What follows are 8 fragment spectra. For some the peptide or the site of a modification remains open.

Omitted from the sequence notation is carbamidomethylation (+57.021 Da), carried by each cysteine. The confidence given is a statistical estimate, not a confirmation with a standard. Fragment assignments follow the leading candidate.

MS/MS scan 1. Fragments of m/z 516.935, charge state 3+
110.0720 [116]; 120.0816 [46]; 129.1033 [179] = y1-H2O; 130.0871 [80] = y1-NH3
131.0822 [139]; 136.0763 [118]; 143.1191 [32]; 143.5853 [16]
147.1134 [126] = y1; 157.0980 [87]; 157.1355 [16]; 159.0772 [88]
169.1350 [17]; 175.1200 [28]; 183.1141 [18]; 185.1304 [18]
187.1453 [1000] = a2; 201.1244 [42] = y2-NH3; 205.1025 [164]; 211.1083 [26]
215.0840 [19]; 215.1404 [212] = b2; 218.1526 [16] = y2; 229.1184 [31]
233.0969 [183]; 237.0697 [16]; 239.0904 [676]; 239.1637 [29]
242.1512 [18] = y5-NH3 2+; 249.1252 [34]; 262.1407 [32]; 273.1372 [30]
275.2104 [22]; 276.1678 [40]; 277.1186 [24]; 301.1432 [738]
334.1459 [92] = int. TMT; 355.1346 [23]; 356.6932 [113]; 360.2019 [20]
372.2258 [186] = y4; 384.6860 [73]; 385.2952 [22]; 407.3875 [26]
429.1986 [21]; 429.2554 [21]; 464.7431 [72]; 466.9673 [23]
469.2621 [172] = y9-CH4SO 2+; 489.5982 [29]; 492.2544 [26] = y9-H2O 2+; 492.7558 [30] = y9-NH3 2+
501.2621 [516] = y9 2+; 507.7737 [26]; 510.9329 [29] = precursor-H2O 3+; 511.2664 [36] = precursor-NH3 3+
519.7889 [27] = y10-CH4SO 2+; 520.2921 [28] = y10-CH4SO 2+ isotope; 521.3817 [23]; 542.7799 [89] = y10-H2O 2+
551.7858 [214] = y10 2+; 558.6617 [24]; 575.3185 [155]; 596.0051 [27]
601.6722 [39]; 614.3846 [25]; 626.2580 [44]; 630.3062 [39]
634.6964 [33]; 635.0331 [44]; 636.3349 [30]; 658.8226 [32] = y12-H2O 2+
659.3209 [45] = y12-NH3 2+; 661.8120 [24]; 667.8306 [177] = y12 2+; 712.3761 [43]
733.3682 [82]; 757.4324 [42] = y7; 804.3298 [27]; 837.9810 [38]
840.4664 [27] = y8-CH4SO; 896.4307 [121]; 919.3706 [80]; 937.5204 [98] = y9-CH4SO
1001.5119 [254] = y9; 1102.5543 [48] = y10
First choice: TLTMTPM[Oxidation]EQKPGAK (prob. 99%)

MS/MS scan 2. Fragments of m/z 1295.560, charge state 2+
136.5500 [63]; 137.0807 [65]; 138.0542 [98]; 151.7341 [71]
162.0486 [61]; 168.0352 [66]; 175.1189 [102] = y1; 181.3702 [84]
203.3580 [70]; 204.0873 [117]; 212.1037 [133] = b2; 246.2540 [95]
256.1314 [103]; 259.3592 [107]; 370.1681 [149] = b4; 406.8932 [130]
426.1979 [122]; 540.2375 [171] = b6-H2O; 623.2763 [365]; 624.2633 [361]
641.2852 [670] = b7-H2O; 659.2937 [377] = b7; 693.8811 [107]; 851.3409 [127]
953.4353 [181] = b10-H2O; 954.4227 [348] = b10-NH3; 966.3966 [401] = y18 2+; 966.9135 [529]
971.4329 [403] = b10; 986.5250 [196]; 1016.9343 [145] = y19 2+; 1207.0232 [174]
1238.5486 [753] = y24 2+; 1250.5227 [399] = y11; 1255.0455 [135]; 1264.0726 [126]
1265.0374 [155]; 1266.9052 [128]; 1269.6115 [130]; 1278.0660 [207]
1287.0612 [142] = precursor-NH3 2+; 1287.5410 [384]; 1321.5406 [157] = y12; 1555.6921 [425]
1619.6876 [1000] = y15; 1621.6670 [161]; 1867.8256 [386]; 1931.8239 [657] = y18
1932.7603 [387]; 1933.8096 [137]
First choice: NPGTSTTPSQPNSAGVQ[Deamidated]DTEMGPCR (prob. 90%)

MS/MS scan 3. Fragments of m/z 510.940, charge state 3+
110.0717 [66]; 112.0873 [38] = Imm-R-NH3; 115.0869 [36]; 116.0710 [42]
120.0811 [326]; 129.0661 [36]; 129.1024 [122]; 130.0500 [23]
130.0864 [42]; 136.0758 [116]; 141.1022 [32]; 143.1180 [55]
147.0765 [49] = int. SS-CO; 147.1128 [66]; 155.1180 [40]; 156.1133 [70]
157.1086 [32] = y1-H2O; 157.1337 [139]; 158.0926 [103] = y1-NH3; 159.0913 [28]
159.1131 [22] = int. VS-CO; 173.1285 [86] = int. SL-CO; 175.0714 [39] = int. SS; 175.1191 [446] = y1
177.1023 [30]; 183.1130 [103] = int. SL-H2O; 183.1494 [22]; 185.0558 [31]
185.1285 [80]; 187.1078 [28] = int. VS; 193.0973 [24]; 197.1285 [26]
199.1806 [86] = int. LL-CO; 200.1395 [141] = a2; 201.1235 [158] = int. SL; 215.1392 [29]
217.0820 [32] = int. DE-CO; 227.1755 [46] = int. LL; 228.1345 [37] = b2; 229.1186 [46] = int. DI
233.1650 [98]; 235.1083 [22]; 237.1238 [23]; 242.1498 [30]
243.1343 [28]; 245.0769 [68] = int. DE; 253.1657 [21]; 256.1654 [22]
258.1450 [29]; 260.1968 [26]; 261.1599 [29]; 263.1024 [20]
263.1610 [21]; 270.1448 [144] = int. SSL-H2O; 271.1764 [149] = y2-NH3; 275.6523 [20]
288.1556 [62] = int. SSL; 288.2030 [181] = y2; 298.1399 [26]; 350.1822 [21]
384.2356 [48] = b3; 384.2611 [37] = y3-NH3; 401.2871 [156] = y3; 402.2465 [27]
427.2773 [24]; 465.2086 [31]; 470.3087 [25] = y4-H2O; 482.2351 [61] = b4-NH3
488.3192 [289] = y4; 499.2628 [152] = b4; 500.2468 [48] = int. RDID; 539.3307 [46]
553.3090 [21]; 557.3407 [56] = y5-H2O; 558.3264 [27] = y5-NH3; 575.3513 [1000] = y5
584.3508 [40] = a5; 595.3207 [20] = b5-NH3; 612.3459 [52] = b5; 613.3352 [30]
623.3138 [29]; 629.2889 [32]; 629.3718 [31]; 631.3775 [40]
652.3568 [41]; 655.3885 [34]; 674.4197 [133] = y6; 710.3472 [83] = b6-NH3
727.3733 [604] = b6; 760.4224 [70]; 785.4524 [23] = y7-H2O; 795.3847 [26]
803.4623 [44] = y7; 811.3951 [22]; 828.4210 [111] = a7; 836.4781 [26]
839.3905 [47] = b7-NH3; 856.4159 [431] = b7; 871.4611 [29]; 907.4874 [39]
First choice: NLRDIDEVSSLLR with an M+1 precursor (prob. 90%)

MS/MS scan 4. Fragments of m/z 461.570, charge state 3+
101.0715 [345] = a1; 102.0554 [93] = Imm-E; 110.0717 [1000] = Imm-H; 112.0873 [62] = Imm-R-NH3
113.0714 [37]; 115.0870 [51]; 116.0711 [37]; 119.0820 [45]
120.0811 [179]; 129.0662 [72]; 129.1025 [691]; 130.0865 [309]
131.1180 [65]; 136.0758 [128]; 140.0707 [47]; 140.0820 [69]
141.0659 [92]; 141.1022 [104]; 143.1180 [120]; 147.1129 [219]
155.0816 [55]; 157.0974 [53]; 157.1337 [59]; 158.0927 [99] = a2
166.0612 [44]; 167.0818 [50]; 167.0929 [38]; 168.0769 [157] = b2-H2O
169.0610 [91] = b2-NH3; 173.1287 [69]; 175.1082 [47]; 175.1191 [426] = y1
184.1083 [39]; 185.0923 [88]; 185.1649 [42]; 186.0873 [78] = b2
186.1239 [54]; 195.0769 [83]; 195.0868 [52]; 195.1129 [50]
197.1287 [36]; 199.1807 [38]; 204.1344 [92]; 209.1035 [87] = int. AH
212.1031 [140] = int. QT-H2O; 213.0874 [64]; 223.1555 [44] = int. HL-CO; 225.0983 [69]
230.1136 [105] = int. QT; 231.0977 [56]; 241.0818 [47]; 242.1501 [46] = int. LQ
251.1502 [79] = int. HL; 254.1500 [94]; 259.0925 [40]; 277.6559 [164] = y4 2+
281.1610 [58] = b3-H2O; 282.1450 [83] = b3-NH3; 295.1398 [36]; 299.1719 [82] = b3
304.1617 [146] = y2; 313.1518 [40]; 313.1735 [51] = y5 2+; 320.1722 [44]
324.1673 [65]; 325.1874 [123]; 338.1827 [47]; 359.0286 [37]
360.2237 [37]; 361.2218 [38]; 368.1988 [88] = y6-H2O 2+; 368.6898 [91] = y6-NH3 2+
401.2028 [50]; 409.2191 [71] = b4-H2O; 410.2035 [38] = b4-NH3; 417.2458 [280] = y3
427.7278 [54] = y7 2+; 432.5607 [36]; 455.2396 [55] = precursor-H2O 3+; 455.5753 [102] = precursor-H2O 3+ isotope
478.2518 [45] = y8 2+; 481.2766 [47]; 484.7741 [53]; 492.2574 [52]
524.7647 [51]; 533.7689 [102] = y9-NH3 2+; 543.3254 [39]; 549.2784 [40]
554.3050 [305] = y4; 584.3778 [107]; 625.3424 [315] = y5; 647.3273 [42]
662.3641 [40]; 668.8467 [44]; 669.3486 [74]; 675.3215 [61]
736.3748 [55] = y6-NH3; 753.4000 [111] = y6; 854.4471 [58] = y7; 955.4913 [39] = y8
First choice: QGLQTTQAHLER with an M+1 precursor (prob. 65%); alternatively QGLQ[Deamidated]TTQAHLER (prob. 25%)

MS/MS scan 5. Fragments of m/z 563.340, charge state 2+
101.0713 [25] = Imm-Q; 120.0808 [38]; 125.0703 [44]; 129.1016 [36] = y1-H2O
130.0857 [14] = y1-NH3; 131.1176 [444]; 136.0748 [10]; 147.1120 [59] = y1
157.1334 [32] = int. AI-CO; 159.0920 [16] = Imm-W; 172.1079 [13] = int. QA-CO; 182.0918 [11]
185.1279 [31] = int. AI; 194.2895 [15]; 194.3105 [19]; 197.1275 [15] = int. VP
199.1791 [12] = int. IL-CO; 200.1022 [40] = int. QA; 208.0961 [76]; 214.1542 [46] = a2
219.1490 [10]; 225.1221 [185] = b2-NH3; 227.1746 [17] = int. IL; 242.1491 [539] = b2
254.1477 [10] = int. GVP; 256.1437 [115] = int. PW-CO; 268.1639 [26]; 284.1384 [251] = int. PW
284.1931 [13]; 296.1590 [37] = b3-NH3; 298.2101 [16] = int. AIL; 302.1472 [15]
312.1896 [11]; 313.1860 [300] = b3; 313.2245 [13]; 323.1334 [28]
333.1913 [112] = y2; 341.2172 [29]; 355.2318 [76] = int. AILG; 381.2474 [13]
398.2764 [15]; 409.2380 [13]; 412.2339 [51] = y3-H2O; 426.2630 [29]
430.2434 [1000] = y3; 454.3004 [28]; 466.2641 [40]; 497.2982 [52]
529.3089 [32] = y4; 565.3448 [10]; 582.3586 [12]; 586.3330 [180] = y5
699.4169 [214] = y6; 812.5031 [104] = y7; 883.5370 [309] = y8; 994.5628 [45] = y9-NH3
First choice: LQAILGVPWK with an M+1 precursor (prob. 90%)

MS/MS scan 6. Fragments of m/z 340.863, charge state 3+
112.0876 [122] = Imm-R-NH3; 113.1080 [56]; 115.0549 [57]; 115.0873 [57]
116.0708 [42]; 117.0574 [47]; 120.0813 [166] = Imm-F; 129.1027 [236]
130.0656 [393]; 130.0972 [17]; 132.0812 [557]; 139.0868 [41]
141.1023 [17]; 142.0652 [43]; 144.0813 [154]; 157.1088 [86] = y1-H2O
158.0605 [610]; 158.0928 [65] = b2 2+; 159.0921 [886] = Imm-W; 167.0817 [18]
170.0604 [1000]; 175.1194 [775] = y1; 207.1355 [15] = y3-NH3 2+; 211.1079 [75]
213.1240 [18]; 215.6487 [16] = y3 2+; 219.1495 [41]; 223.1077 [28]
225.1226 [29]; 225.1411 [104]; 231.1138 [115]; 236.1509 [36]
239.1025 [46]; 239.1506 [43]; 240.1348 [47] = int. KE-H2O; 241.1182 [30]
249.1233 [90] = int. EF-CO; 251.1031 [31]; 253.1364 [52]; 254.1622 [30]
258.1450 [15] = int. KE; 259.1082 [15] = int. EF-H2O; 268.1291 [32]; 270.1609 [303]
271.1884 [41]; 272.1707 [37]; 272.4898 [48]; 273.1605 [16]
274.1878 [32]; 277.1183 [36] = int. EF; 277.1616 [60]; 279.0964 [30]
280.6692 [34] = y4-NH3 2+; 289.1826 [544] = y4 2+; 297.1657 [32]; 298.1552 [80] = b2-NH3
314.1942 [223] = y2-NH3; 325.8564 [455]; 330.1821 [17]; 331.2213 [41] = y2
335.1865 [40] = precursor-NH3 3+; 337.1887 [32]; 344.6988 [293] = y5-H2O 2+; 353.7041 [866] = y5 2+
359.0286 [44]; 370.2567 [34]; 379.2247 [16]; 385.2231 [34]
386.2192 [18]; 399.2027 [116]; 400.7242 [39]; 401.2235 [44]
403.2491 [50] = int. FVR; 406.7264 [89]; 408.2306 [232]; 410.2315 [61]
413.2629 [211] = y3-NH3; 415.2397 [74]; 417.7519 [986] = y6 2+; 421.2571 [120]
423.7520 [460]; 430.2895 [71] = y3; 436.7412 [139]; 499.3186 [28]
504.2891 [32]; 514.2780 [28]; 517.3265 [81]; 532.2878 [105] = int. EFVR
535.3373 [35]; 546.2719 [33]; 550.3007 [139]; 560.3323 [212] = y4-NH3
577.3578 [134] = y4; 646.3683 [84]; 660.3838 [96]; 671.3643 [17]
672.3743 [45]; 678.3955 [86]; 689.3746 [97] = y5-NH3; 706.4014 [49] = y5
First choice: WKEFVRR (prob. 99%)

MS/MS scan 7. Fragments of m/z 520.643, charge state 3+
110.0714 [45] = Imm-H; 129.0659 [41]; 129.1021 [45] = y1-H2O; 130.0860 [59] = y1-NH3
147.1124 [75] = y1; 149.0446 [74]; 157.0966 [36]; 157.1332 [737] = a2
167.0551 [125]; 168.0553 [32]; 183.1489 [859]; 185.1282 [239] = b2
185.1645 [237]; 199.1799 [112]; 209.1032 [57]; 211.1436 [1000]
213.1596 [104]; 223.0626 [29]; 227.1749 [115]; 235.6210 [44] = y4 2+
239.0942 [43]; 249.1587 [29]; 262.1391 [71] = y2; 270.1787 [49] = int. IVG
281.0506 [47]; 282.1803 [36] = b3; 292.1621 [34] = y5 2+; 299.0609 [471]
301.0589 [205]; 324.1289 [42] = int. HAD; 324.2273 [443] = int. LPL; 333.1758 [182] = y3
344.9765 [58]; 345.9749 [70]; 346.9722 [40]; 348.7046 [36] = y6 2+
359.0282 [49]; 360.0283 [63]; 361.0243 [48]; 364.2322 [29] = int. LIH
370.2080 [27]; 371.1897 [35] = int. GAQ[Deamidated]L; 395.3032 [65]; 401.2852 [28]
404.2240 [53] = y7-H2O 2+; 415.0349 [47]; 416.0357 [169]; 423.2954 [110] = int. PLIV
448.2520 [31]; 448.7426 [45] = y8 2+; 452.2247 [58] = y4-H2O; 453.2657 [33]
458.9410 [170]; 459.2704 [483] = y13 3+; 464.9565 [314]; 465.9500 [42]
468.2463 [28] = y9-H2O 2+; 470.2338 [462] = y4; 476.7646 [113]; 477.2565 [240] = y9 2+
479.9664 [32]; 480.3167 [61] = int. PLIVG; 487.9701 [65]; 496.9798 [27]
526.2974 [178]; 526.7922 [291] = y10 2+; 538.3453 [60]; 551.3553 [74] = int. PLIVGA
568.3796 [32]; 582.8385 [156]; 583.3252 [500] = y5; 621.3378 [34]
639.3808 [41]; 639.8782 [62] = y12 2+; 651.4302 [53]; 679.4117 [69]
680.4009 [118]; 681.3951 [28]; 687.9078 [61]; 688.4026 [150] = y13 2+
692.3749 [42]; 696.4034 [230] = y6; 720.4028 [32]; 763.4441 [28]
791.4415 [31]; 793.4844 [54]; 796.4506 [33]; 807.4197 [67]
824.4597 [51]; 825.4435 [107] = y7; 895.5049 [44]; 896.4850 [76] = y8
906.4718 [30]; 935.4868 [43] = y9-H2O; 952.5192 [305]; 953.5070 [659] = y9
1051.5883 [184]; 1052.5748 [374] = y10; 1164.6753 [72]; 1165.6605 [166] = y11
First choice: ALPLIVGAQ[Deamidated]LIHADK (prob. 85%); alternatively ALPLIVGAQLIHADK with an M+1 precursor (prob. 10%)

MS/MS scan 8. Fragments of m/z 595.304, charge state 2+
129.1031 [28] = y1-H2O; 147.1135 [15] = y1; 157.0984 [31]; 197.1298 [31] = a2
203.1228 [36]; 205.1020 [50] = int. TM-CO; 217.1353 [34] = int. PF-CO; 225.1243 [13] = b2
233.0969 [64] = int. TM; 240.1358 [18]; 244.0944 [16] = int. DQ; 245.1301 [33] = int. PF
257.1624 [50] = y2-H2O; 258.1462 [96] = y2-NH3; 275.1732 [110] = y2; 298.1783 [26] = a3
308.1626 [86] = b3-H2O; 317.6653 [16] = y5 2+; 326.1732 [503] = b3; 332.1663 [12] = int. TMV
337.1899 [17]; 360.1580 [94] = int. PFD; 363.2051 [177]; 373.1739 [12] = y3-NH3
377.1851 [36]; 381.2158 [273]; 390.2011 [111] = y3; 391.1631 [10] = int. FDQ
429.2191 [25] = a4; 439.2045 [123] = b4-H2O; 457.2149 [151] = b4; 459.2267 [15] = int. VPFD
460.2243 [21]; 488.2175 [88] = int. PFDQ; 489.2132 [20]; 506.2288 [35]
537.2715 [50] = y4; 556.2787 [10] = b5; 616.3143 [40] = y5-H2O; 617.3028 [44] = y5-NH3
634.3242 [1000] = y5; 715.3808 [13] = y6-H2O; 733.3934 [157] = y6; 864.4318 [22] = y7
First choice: [Gln->pyro-Glu]-QITMVPFDQK (prob. 99%)

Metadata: Source species: Homo sapiens. The protease used was trypsin. The spectra were recorded with HCD fragmentation.